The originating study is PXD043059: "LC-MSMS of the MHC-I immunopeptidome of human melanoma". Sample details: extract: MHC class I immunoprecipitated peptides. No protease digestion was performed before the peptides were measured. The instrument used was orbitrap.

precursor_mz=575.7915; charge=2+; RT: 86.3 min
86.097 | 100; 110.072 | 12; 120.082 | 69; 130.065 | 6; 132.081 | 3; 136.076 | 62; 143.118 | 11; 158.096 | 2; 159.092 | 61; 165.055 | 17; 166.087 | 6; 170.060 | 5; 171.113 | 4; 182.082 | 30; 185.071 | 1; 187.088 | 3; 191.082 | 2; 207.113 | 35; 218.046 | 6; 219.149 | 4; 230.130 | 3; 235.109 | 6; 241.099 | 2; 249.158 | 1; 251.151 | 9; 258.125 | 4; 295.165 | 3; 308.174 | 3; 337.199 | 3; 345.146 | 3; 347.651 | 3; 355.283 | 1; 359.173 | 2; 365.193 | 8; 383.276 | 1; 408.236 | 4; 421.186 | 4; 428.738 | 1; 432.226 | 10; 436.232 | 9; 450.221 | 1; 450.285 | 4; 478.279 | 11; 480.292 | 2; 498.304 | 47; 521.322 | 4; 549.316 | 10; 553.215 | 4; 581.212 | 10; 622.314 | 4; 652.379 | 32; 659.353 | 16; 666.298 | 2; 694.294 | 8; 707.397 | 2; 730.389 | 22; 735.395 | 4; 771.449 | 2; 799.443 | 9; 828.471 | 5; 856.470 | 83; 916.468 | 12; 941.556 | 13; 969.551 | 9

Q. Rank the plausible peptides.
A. AYWAGGLHLY
ID confidence: 99%
Runners-up: none

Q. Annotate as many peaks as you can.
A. y1 +Y = 182.082, y2 +L = 295.165, y3 +H = 432.226, y6 +GGL = 659.353, y7 +A = 730.389, y8 +W = 916.468, b2 +AY = 235.109, b3 +W = 421.186, a2 = 207.113, internal GL-CO = 143.118, internal GL = 171.113, internal WA-CO = 230.130, internal LH = 251.151, internal WA = 258.125, internal GLH = 308.174, internal GGLH = 365.193, immonium L/I = 86.097, immonium H = 110.072, immonium Y = 136.076, immonium W = 159.092

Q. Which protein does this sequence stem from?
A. Sorting and assembly machinery component 50 homolog (SAMM50, Q9Y512), residues 366 to 375.

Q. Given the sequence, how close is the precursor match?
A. The calculated m/z is 575.7876, so the error is +6.7 ppm.